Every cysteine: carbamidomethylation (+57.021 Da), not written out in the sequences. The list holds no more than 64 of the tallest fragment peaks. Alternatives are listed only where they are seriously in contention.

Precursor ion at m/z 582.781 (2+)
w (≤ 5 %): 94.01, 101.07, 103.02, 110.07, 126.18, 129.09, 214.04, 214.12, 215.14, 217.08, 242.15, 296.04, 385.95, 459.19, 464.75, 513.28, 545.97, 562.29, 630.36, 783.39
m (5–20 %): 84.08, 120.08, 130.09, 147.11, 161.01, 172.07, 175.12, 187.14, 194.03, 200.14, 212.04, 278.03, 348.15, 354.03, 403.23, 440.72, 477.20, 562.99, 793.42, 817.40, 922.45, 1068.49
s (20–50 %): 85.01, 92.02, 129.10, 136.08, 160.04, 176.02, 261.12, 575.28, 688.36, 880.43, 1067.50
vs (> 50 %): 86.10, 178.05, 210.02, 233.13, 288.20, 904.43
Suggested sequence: PYSEIGDDLR 0.99
Mods: none
Elemental formula: C50H77N13O19
Share of listed intensity explained: 50%
Backbone bonds with an ion: 8 of 9
Order not shown by the fragments: G6-D7
Explained peaks: 86.10: imm L/I, 136.08: imm Y, 175.12: y1, 217.08: int(SE), 233.13: a2, 261.12: b2, 288.20: y2, 348.15: b3, 403.23: y3, 459.19: b4-H2O, 477.20: b4, 575.28: y5, 688.36: y6, 817.40: y7, 904.43: y8, 1067.50: y9

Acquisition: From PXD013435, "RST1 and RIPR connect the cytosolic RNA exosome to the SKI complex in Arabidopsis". The sample was taken from Arabidopsis thaliana. Sample conditions: strain: Col-0; material: flower buds. The digestion used trypsin. Spectra from Q Exactive.